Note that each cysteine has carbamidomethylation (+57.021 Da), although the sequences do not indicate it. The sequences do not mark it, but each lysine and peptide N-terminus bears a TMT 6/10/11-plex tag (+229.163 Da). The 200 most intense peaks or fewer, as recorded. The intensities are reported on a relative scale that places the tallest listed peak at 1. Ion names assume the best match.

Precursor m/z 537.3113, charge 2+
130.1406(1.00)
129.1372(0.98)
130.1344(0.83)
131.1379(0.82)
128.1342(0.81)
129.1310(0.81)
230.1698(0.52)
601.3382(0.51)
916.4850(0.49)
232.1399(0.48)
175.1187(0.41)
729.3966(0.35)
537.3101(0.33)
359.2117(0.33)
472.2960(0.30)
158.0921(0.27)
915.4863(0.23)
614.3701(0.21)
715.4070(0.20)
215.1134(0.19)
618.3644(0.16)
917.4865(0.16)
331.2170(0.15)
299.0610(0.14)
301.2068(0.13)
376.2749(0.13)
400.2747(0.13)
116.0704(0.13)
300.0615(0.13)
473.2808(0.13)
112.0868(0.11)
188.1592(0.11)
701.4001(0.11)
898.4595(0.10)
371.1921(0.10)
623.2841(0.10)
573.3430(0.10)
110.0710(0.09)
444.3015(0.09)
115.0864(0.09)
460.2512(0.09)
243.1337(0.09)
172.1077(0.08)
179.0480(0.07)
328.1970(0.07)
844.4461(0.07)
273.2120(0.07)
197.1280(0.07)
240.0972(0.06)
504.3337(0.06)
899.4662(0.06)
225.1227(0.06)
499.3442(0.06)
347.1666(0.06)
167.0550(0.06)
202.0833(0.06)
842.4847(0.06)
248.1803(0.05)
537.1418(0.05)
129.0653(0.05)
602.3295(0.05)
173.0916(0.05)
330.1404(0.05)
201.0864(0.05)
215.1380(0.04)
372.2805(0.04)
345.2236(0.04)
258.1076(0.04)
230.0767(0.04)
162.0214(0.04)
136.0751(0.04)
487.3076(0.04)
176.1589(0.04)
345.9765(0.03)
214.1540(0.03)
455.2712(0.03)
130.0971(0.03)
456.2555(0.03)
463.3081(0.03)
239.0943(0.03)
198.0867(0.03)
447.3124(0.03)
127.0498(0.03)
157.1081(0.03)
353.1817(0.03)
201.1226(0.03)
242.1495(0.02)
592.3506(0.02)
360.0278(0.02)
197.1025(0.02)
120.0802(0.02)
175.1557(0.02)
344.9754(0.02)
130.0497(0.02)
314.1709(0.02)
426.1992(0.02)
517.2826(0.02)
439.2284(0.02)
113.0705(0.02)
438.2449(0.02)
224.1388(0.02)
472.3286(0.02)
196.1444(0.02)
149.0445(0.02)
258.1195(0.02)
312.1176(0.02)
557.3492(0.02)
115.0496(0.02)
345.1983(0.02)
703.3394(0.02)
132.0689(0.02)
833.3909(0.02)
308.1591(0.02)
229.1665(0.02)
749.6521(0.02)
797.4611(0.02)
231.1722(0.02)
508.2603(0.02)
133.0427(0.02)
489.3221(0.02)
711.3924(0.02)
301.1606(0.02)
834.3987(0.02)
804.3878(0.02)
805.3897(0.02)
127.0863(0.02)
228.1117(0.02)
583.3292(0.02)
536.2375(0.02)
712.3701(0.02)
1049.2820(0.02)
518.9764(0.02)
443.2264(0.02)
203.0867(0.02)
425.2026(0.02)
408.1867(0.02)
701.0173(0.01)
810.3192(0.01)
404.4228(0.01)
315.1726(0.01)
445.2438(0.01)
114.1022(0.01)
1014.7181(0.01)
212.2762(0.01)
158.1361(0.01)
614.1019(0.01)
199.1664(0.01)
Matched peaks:
y1 +R: 175.12
y2 +G: 232.14
y3 +L: 345.22
y4 +Q: 473.28
y5 +E: 602.33
y6 +L: 715.41
b1 +E: 359.21
b2 +L: 472.30
b3 +E: 601.34
b4 +Q: 729.40
b5 +L: 842.48
y1-18: 157.11
y1-17: 158.09
y2-17: 215.11
y3-17: 328.20
y4-18: 455.27
y4-17: 456.26
b3-18: 583.33
b4-18: 711.39
b4-17: 712.37
a1: 331.22
a2: 444.30
a3: 573.34
a4: 701.40
p(2+): 537.31
internal-QL-28: 214.15
internal-LE-28: 215.14
internal-LE-18: 225.12
internal-EQ-18: 240.10
internal-QL: 242.15
internal-LE: 243.13
internal-EQ: 258.11
internal-LEQ-18: 353.18
internal-LEQ: 371.19
imm. R-17: 112.09
intact tag: 230.17
tag reporter: 128.13
tag reporter: 129.13
tag reporter: 129.14
tag reporter: 130.13
tag reporter: 130.14
tag reporter: 131.14
intact tag+i: 231.17
Ranking:
  ELEQLGR [95%]
Calculated mass: 1072.6080 Da
Precursor mass error: +0.1 ppm
Neutral mass: 1072.608 Da
Order taken from the database: none

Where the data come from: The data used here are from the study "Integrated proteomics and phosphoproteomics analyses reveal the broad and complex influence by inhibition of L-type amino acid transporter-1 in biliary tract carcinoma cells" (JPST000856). Sample organism: Homo sapiens. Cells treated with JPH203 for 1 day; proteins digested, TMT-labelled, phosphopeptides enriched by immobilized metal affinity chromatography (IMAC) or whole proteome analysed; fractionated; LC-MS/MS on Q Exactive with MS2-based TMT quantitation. The sample: strain: KKU-213; material: biliary tract cancer cells; extract: whole proteome. Proteolysis was carried out with trypsin. Acquired on Q Exactive.